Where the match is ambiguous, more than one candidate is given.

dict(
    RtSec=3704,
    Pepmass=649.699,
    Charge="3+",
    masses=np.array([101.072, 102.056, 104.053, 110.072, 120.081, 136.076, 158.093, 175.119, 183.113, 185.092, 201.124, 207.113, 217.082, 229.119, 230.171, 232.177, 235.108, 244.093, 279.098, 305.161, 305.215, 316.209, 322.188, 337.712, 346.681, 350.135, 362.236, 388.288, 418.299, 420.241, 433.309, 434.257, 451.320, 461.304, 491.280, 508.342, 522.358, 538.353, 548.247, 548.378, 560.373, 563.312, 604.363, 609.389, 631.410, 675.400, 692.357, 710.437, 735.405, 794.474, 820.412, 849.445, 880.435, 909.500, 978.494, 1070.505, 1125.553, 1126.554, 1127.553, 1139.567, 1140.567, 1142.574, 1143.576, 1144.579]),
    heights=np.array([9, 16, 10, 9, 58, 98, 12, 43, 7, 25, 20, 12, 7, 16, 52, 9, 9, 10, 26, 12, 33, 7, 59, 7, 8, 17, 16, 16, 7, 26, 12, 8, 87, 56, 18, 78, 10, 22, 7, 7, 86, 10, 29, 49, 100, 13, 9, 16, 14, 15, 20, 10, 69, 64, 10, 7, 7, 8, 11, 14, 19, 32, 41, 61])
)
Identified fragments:
* 101.072 = Imm-Q
* 102.056 = Imm-E
* 120.081 = Imm-F
* 305.215 = whole tag
* 433.309 = y1-H2O
* 451.320 = y1
* 538.353 = y2
* 563.312 = b3
* 692.357 = b4
* 820.412 = b5
Proposed peptides:
#1 (+304.21)-SGNEQFVTELSK(+304.21) (65%)
#2 (+304.21)-GVIGPTM(+15.99)VIEELGRR (5%)
Observed mass: 1946.075 Da

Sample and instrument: Derived from Arabidopsis thaliana. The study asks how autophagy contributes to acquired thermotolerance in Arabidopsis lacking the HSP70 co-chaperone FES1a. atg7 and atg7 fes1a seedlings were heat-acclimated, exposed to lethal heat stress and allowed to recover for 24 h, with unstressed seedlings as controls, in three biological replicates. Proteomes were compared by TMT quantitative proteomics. Conditions of this sample: material: seedlings; medium: MS solid medium. Peptides were produced with trypsin as the protease. Spectra were recorded on Q Exactive HF using HCD fragmentation.